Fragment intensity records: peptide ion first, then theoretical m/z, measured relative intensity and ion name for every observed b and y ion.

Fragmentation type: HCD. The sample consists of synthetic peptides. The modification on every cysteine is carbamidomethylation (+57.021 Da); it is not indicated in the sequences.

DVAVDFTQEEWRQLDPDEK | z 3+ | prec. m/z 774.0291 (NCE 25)
1. [968.440, 999] y(15)^2
2. [1053.492, 676] y(17)^2
3. [1017.974, 445] y(16)^2
4. [286.140, 434] b(3)
5. [488.235, 374] y(4)
6. [215.103, 351] b(2)
7. [910.926, 254] y(14)^2
8. [837.392, 172] y(13)^2
9. [276.155, 100] y(2)
10. [385.208, 72] b(4)
11. [786.868, 57] y(12)^2
12. [722.839, 38] y(11)^2
13. [147.113, 25] y(1)
14. [603.262, 23] y(5)
15. [1186.585, 21] y(9)
16. [593.796, 19] y(9)^2
17. [716.346, 18] y(6)
18. [500.757, 17] y(8)^2
19. [1315.628, 16] y(10)
20. [658.318, 16] y(10)^2
21. [859.413, 13] b(14)^2
22. [500.235, 13] b(5)

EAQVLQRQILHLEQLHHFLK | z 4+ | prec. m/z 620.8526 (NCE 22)
1. [685.065, 999] y(16)^3
2. [760.774, 988] y(18)^3
3. [718.088, 987] y(17)^3
4. [651.359, 462] y(10)^2
5. [647.371, 440] y(15)^3
6. [707.901, 311] y(11)^2
7. [784.453, 241] y(19)^3
8. [147.113, 239] y(1)
9. [778.766, 230] b(19)^3
10. [329.146, 186] b(3)
11. [604.685, 180] y(14)^3
12. [520.295, 165] b(13)^3
13. [582.830, 162] y(9)^2
14. [201.087, 160] b(2)
15. [828.473, 93] y(13)^2
16. [434.575, 89] y(10)^3
17. [646.362, 79] b(16)^3
18. [533.804, 78] b(9)^2
19. [526.288, 70] y(8)^2

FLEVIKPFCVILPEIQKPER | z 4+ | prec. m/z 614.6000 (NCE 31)
1. [996.547, 999] y(8)
2. [498.777, 644] y(8)^2
3. [261.160, 303] b(2)
4. [863.471, 286] y(14)^2
5. [732.413, 222] y(18)^3
6. [555.319, 213] y(9)^2
7. [1109.631, 178] y(9)
8. [770.452, 136] y(6)
9. [618.682, 127] y(15)^3
10. [401.214, 127] y(3)
11. [390.202, 124] b(3)
12. [657.368, 123] y(5)
13. [529.309, 88] y(4)
14. [575.983, 80] y(14)^3
15. [611.861, 67] y(10)^2
16. [689.399, 66] y(17)^3
17. [927.519, 61] y(15)^2
18. [899.495, 61] y(7)
19. [1222.715, 54] y(10)
20. [385.730, 47] y(6)^2
21. [175.119, 41] y(1)
22. [741.411, 41] y(12)^2
23. [661.396, 38] y(11)^2
24. [656.376, 37] y(16)^3
25. [770.108, 35] y(19)^3
26. [489.271, 30] b(4)
27. [450.251, 25] y(7)^2
28. [984.061, 19] y(16)^2
29. [814.945, 17] y(13)^2
30. [1321.784, 16] y(11)
31. [1233.670, 11] b(10)

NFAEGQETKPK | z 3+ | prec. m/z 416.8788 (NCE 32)
1. [244.166, 999] y(2)
2. [787.431, 461] y(7)
3. [602.351, 426] y(5)
4. [473.308, 388] y(4)
5. [394.219, 281] y(7)^2
6. [372.261, 206] y(3)
7. [458.740, 187] y(8)^2
8. [262.119, 180] b(2)
9. [494.259, 172] y(9)^2
10. [147.113, 158] y(1)
11. [237.158, 75] y(4)^2
12. [916.473, 75] y(8)
13. [333.156, 74] b(3)
14. [730.409, 71] y(6)
15. [462.198, 25] b(4)
16. [365.708, 21] y(6)^2
17. [987.511, 14] y(9)

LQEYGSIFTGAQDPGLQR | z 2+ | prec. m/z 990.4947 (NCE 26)
1. [570.336, 999] y(5)
2. [1189.596, 652] y(11)
3. [1042.528, 376] y(10)
4. [941.480, 373] y(9)
5. [242.150, 250] b(2)
6. [371.193, 224] b(3)
7. [1446.734, 205] y(14)
8. [1302.680, 162] y(12)
9. [685.363, 117] y(6)
10. [813.421, 111] y(7)
11. [1389.712, 106] y(13)
12. [1609.797, 104] y(15)
13. [884.458, 84] y(8)
14. [1738.839, 83] y(16)
15. [791.393, 71] b(7)
16. [534.256, 60] b(4)
17. [678.309, 55] b(6)
18. [175.119, 53] y(1)
19. [303.178, 52] y(2)
20. [1410.654, 41] b(13)
21. [591.277, 36] b(5)
22. [938.462, 34] b(8)
23. [805.402, 34] y(15)^2
24. [1039.510, 27] b(9)
25. [1167.568, 23] b(11)
26. [869.923, 22] y(16)^2
27. [473.283, 16] y(4)
28. [1295.627, 15] b(12)
29. [416.262, 10] y(3)
30. [933.953, 10] y(17)^2
31. [1096.531, 8] b(10)
32. [521.767, 5] y(10)^2

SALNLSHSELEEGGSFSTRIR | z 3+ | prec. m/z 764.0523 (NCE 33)
1. [896.435, 999] y(16)^2
2. [784.389, 489] y(14)^2
3. [852.919, 428] y(15)^2
4. [1009.998, 415] y(18)^2
5. [952.977, 330] y(17)^2
6. [386.203, 154] b(4)
7. [1066.540, 150] y(19)^2
8. [159.076, 147] b(2)
9. [175.119, 146] y(1)
10. [740.873, 127] y(13)^2
11. [272.160, 110] b(3)
12. [490.767, 108] y(9)^2
13. [676.352, 96] y(12)^2
14. [555.289, 93] y(10)^2
15. [980.527, 68] y(9)
16. [619.810, 58] y(11)^2
17. [499.287, 54] b(5)
18. [1001.977, 48] b(19)^2
19. [586.320, 40] b(6)

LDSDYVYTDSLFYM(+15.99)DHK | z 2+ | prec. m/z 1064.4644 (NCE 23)
1. [1435.620, 999] y(11)
2. [693.309, 847] b(6)
3. [950.409, 847] y(15)^2
4. [1272.557, 795] y(10)
5. [1272.563, 795] b(11)
6. [1056.482, 729] y(8)
7. [856.366, 721] y(6)
8. [856.372, 721] b(7)
9. [594.241, 501] b(5)
10. [849.379, 492] y(13)^2
11. [709.297, 345] y(5)
12. [1171.509, 341] y(9)
13. [284.172, 278] y(2)
14. [1534.688, 252] y(12)
15. [1072.447, 223] b(9)
16. [546.234, 218] y(4)
17. [431.177, 169] b(4)
18. [957.420, 75] b(8)
19. [969.450, 71] y(7)
20. [991.412, 68] b(16)^2
21. [767.848, 67] y(12)^2

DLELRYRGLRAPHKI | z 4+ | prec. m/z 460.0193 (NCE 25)
1. [569.325, 999] b(14)^3
2. [526.627, 402] b(13)^3
3. [132.102, 208] y(1)
4. [536.986, 188] y(13)^3
5. [493.972, 136] y(12)^3
6. [494.309, 120] y(4)
7. [260.197, 88] y(2)
8. [424.911, 56] b(10)^3
9. [229.118, 50] b(2)
10. [448.590, 35] b(11)^3

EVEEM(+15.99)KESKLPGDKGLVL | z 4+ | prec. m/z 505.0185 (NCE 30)
1. [132.102, 999] y(1)
2. [399.740, 344] y(8)^2
3. [798.472, 311] y(8)
4. [596.985, 176] y(16)^3
5. [231.170, 112] y(2)
6. [553.971, 106] y(15)^3
7. [744.848, 69] b(13)^2
8. [510.957, 61] y(14)^3
9. [229.118, 56] b(2)
10. [630.008, 40] y(17)^3
11. [456.282, 26] y(9)^2

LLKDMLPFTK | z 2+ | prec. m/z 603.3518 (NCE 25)
1. [490.268, 999] y(8)^2
2. [851.433, 414] y(7)
3. [979.528, 371] y(8)
4. [492.282, 273] y(4)
5. [546.810, 257] y(9)^2
6. [714.422, 153] b(6)
7. [227.175, 127] b(2)
8. [736.406, 110] y(6)
9. [470.297, 76] b(4)
10. [605.366, 65] y(5)
11. [248.160, 64] y(2)
12. [147.113, 57] y(1)
13. [601.338, 55] b(5)
14. [1059.591, 38] b(9)
15. [958.543, 36] b(8)
16. [355.270, 30] b(3)
17. [1092.612, 28] y(9)
18. [395.229, 18] y(3)
19. [530.299, 6] b(9)^2
20. [811.475, 6] b(7)
21. [406.241, 5] b(7)^2